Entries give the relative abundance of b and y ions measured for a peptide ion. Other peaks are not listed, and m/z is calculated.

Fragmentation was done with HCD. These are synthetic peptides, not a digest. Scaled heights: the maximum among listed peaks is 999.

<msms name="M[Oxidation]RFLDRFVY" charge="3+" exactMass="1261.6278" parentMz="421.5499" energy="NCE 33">
<mzs>182.0812 304.1438 418.2158 451.2122 491.7500 541.2842 564.2963 584.3191 679.3232 699.3461</mzs>
<intensities>706 57 999 99 312 100 43 58 98 175</intensities>
<ion>"y1" "b2" "b6^2" "b3" "b7^2" "b8^2" "b4" "y4" "b5" "y5"</ion>
</msms>

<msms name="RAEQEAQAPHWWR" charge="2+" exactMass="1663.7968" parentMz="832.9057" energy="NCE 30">
<mzs>175.1190 357.1881 559.7705 614.2892 652.8102 745.8499 781.3893 884.4221 1051.5221 1118.5337 1308.6232 1508.7029</mzs>
<intensities>999 251 729 301 352 332 252 318 640 275 321 352</intensities>
<ion>"y1" "b3" "b10^2" "b5" "b11^2" "b12^2" "y5" "b8" "y8" "b10" "y10" "y12"</ion>
</msms>

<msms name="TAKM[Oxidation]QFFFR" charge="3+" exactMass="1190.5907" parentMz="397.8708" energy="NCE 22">
<mzs>161.5973 173.0921 175.1190 224.6149 235.1315 288.6441 301.1870 308.6657 322.1874 362.1783 372.6950 435.7126 446.2127 448.2224 469.2558 510.2602 545.7787 576.2810 616.3242 723.3494 744.3828 870.4178 891.4182</mzs>
<intensities>3 174 67 13 53 58 25 38 357 70 4 11 26 21 999 819 681 140 177 31 45 3 56</intensities>
<ion>"y2^2" "b2" "y1" "b4^2" "y3^2" "b5^2" "b3" "y4^2" "y2" "b6^2" "y5^2" "b7^2" "y6^2" "b4" "y3" "y7^2" "y8^2" "b5" "y4" "b6" "y5" "b7" "y6"</ion>
</msms>

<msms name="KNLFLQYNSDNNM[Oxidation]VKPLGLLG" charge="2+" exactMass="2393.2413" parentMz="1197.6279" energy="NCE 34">
<mzs>189.1234 243.1452 302.2074 356.2292 359.2289 472.3130 503.2976 569.3657 586.3288 616.3817 669.3279 697.4607 744.4403 796.5291 799.8670 907.5036 943.5645 961.9751 1021.5466 1171.6504 1373.7094 1451.6914</mzs>
<intensities>140 276 15 418 50 33 436 999 28 419 20 517 244 62 22 131 28 20 78 32 25 24</intensities>
<ion>"y2" "b2" "y3" "b3" "y4" "y5" "b4" "y6" "y11^2" "b5" "b11^2" "y7" "b6" "y8" "b13^2" "b7" "y9" "b16^2" "b8" "y11" "y13" "b12"</ion>
</msms>

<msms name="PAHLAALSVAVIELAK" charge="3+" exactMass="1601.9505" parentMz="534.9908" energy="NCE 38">
<mzs>147.1128 169.0972 218.1499 245.6423 306.1561 331.2340 419.2401 460.2766 490.2773 561.3143 573.3607 672.4291 674.3984 743.4662 761.4304</mzs>
<intensities>847 471 368 150 294 385 310 478 427 999 593 322 314 928 515</intensities>
<ion>"y1" "b2" "y2" "b5^2" "b3" "y3" "b4" "y4" "b5" "b6" "y5" "y6" "b7" "y7" "b8"</ion>
</msms>

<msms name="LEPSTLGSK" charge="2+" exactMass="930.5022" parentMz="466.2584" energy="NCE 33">
<mzs>147.1128 234.1448 243.1339 291.1663 345.1951 404.2504 505.2980 592.3301 689.3828 818.4254</mzs>
<intensities>117 24 350 99 959 98 111 201 999 40</intensities>
<ion>"y1" "y2" "b2" "y3" "y7^2" "y4" "y5" "y6" "y7" "y8"</ion>
</msms>